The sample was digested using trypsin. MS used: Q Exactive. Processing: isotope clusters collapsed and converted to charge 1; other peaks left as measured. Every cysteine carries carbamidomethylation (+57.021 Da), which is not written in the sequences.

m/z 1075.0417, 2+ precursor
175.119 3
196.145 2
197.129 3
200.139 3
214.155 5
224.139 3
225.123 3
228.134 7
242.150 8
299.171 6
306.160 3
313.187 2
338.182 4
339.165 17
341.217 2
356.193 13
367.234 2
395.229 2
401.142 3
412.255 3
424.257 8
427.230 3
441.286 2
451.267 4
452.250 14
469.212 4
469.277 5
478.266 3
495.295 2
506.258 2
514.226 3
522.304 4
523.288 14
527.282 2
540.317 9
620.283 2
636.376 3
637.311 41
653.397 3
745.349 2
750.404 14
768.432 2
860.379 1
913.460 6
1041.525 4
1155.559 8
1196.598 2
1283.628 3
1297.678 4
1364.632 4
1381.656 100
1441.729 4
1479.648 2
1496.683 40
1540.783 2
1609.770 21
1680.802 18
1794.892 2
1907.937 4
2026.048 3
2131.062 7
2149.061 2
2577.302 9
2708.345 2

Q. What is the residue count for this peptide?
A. The peptide has 18 residues.

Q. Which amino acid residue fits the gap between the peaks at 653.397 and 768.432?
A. Taking the difference yields 115.035, in agreement with aspartate (D), residue mass 115.027.

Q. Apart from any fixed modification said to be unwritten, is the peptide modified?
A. No, none.

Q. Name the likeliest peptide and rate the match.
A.
1) QLNLAIDPENQYLPAYMR 0.99

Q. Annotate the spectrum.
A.
175.119: y1
200.139: internal LN-CO
214.155: a2
224.139: b2-H2O
225.123: b2-NH3
228.134: internal LN
242.150: b2
299.171: internal NLA
306.160: y2
338.182: b3-H2O
339.165: b3-NH3
341.217: internal LNL
356.193: b3
412.255: internal LNLA
451.267: b4-H2O
452.250: b4-NH3
469.277: b4
522.304: b5-H2O
523.288: b5-NH3
540.317: b5
620.283: y5-NH3
636.376: b6-NH3
637.311: y5
653.397: b6
745.349: internal PENQYL
768.432: b7
913.460: y7
1041.525: y8
1155.559: y9
1364.632: y11-NH3
1381.656: y11
1479.648: y12-NH3
1496.683: y12
1609.770: y13
1680.802: y14
1907.937: y16
2149.061: p